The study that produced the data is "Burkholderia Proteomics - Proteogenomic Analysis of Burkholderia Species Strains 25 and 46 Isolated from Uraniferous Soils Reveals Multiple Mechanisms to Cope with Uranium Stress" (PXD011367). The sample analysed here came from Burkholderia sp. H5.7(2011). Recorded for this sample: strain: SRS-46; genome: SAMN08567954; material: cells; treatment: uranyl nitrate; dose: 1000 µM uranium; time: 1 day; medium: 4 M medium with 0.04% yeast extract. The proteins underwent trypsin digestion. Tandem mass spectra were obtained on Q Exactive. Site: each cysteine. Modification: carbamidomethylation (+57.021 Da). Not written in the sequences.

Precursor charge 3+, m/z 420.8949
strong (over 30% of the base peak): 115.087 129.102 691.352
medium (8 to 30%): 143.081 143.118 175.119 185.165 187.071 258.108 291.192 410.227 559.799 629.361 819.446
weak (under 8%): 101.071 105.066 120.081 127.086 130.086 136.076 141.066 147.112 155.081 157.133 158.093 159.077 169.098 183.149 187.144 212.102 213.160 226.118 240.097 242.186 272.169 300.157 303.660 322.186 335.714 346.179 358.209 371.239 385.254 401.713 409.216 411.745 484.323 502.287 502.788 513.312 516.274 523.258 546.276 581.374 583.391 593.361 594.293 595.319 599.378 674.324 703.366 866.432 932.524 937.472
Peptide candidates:
1. AADALKPANSFR (almost certain, 99%)
Formula: C55H89N17O17 | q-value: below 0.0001 | Precursor neutral mass: 1259.663 Da | Residues the ladder does not order: none
Fragment matches: 175.119 is y1+; 322.186 is y2+; 409.216 is y3+; 523.258 is y4+; 594.293 is y5+; 691.352 is y6+; 346.179 is y6++; 819.446 is y7+; 410.227 is y7++; 932.524 is y8+; 502.287 is y9++; 559.799 is y10++; 595.319 is y11++; 143.081 is b2+; 258.108 is b3+; 158.093 is y1-NH3+; 674.324 is y6-NH3+; 401.713 is y7-NH3++; 240.097 is b3-H2O+; 115.087 is a2+; 159.077 is AD-CO internal; 169.098 is PA internal; 187.071 is AD internal; 242.186 is LK internal; 300.157 is DAL internal; 120.081 is imm(F); 502.788 is y9++ isotope